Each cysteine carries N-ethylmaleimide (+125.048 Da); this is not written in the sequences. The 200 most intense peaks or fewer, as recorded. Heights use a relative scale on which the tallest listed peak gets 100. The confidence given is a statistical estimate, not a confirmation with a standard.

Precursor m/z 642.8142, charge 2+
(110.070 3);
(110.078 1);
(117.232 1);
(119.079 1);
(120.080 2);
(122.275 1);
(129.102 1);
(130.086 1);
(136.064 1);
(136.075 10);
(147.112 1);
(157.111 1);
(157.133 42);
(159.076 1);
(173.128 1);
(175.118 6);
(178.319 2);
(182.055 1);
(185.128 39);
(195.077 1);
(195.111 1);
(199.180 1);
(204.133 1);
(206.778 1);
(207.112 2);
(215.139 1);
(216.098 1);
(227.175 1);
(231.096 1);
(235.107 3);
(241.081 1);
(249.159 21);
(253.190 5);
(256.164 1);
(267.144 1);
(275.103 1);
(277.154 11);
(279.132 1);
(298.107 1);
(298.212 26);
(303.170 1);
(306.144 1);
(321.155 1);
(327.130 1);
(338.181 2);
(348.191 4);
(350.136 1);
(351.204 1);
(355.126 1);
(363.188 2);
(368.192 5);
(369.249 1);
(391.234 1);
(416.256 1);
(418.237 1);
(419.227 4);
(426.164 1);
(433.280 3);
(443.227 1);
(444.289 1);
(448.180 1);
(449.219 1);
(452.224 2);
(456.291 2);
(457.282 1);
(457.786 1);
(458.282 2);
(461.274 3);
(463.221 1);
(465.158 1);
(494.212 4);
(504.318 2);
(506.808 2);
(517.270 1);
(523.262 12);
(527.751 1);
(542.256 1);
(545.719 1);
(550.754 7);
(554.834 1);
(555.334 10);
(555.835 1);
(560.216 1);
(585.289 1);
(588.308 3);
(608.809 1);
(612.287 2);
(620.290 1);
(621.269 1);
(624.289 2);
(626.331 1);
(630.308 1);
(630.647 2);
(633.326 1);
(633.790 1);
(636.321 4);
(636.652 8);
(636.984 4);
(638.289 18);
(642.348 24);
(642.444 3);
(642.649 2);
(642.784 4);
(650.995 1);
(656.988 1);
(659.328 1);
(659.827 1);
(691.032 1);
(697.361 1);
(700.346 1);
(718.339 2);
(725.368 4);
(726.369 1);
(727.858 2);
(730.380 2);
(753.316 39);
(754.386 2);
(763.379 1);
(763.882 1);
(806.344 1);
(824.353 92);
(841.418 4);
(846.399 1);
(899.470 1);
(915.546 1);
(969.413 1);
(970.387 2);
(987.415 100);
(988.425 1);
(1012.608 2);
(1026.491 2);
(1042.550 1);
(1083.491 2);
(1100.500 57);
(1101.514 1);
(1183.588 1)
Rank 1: AILYADDANYR
Match confidence: 99%
Calculated mass: 1283.6146 Da; Mass error: -0.6 ppm; Backbone bonds with an ion: 9 of 10; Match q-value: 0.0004; Neutral mass: 1283.614 Da
What each peak is: y1 175.118 | y2 338.181 | y3 452.224 | y4 523.262 | y5 638.289 | y6 753.316 | y7 824.353 | y8 987.415 | y8++ 494.212 | y9 1100.500 | y9++ 550.754 | b2 185.128 | b3 298.212 | b4 461.274 | y2-NH3 321.155 | y7-H2O 806.344 | y8-H2O 969.413 | y8-NH3 970.387 | a2 157.133 | a4 433.280 | internal IL-CO 199.180 | internal YA-CO 207.112 | internal IL 227.175 | internal YA 235.107 | internal LY-CO 249.159 | internal LY 277.154 | internal LYA 348.191 | internal YAD 350.136 | internal LYAD 463.221 | internal YADD 465.158 | imm(Y) 136.075 | y8 13C 988.425

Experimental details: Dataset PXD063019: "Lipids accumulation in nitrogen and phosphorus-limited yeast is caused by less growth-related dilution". Species listed for the study: Yarrowia lipolytica and Rhodotorula toruloides. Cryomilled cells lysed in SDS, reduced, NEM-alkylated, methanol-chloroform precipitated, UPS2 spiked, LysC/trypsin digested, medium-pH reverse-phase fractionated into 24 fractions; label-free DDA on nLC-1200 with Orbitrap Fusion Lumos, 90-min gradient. Sample conditions: strain: IFO0880; material: cells; method: label-free data-dependent acquisition, Orbitrap Fusion Lumos. Digested with trypsin. For these spectra the fragmentation method was HCD.